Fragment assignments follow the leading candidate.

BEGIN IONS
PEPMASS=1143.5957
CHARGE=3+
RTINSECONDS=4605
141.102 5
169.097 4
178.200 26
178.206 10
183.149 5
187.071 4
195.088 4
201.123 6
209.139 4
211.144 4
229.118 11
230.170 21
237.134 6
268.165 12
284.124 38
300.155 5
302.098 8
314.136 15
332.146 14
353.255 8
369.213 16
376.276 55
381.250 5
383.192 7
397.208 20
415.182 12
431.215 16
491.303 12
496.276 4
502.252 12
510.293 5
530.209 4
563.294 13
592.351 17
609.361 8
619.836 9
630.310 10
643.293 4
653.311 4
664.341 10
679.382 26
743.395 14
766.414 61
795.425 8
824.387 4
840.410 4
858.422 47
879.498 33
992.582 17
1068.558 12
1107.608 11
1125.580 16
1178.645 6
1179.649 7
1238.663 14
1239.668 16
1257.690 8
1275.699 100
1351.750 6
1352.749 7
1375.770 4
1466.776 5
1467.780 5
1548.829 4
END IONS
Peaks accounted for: 376.276 (y1), 491.303 (y2), 592.351 (y3), 679.382 (y4), 766.414 (y5), 879.498 (y6), 992.582 (y7), 1107.608 (y8), 1178.645 (y9), 1275.699 (y10), 1548.829 (y13), 195.088 (b2), 332.146 (b3), 431.215 (b4), 502.252 (b5), 630.310 (b6), 743.395 (b7), 858.422 (b8), 1068.558 (b10), 1125.580 (b11), 563.294 (b11^2+), 1238.663 (b12), 619.836 (b12^2+), 1351.750 (b13), 1466.776 (b14), 1257.690 (y10-H2O), 314.136 (b3-H2O), 840.410 (b8-H2O), 141.102 (internal-PA-CO), 169.097 (internal-PA), 183.149 (internal-PL-CO), 187.071 (internal-DA), 201.123 (internal-IS), 209.139 (internal-HV-CO), 211.144 (internal-PL), 229.118 (internal-LD), 237.134 (internal-HV), 268.165 (internal-PLG), 284.124 (internal-PAD), 300.155 (internal-LDA), 302.098 (internal-DAD), 381.250 (internal-PLGI), 383.192 (internal-DPLG), 397.208 (internal-PADI), 415.182 (internal-LDAD), 510.293 (internal-PADII), 609.361 (internal-PLGILD), 230.170 (intact tag), 1179.649 (y9 M+1), 1239.668 (b12 M+1), 1352.749 (b13 M+1), 1467.780 (b14 M+1)
Leading candidate: GHHVAQLDPLGILDADLDSSVPADIISSTDK[TMT6plex]
P(correct): 99%
Competing matches: none
Elemental formula: C146[13C]4H243N38[15N]O52
Error: -0.6 ppm
Share of listed intensity explained: 88%
Backbone bonds with an ion: 23 of 30
Protein: 2-oxoglutarate dehydrogenase complex component E1 (Ogdh, Q60597)
Protein's organism: Mus musculus
Precursor neutral mass: 3427.765 Da

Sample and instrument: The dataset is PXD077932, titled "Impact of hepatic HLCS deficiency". Species: Mus musculus. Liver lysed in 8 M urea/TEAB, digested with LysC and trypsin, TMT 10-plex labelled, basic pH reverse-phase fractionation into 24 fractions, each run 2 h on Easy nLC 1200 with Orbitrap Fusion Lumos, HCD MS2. The sample: run type: fraction series; material: liver; genotype: Hlcs floxed; time: 24 h fasted; tmt mix: eGFP-injected control and iCre-injected Hlcs liver knockout; fraction: 15. Proteolysis was carried out with trypsin. Mass spectrometer Orbitrap Fusion Lumos, fragmentation HCD.